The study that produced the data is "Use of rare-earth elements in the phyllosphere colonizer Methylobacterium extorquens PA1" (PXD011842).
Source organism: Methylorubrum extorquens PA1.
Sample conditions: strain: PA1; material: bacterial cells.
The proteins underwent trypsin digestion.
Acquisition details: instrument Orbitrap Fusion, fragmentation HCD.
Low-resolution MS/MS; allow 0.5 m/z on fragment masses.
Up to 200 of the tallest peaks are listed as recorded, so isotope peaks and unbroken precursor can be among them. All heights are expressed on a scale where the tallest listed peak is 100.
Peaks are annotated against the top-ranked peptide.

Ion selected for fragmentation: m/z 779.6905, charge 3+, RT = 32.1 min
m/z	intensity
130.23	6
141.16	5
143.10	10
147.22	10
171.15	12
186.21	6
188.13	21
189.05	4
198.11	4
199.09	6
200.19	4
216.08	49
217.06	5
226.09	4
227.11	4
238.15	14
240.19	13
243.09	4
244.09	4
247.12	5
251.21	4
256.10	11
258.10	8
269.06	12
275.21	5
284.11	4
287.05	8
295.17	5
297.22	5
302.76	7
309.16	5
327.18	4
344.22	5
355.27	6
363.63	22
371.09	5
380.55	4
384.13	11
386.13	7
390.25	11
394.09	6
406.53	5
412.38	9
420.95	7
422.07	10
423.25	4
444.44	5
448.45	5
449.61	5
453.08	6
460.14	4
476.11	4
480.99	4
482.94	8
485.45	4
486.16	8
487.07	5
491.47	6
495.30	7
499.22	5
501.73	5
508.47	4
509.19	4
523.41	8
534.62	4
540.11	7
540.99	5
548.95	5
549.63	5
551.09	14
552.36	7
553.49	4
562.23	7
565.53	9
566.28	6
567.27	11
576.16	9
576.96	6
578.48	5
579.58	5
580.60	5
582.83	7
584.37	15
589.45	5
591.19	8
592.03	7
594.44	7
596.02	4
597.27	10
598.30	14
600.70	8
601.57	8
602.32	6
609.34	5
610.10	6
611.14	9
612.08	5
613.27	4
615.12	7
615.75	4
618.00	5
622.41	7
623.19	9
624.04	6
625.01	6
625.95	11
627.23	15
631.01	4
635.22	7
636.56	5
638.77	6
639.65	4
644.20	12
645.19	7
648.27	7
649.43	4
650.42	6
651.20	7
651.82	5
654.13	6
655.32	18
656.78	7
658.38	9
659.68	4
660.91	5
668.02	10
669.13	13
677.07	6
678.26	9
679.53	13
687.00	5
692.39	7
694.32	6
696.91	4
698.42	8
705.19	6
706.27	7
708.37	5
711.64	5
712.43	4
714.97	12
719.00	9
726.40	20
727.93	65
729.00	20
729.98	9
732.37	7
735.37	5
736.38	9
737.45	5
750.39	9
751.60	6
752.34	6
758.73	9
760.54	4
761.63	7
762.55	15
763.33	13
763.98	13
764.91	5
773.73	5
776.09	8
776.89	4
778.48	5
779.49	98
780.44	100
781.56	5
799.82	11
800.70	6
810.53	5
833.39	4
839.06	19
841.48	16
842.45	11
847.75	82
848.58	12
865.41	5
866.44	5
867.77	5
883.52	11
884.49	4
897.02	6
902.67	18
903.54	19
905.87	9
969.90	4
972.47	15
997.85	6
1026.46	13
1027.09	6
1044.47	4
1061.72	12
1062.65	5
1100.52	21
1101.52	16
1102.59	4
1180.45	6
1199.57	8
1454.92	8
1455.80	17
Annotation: 147.22: y(1) +K, 275.21: y(2) +Q, 390.25: y(3) +D, 584.37: y(5) +GH, 655.32: y(6) +A, 726.40: y(7) +A, 841.48: y(8) +N[Deamidated], 972.47: y(9) +M, 1100.52: y(11) +GA, 1199.57: y(12) +V, 679.53: y(14) 2+ +GT, 727.93: y(15) 2+ +P, 847.75: y(18) 2+ +PAA, 1061.72: y(23) 2+, 216.08: b(2) +NT, 344.22: b(4) +AG, 883.52: b(10), 905.87: b(21) 2+, 567.27: y(5)-NH3, 198.11: b(2)-H2O, 199.09: b(2)-NH3, 327.18: b(4)-NH3, 499.22: b(6)-NH3, 865.41: b(10)-H2O, 188.13: a(2), 1026.46: y(10)-NH3 or y(22) 2+, 842.45: y(8) iso1, 884.49: b(10) iso1, 1101.52: y(11) iso1
Possible identities:
  NTAGGDQPAAPGTVGAMN[Deamidated]AAGHDQK [confident]
Modified residues: deamidation on N18; Formula: C94H149N31O37S; Theoretical neutral mass: 2336.0451 Da; Precursor error: +1.9 ppm; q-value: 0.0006; Protein: Exopolysaccharide production protein YjbE (BK022_15175, A0A1S1P7Y3); Position in protein: 94-118; Protein's organism: Methylorubrum extorquens; Measured neutral mass: 2336.050 Da; Order not fixed by the main ion series: N1-T2, A3-G4, G5-Q7, P8-A10, G12-T13, G15-A16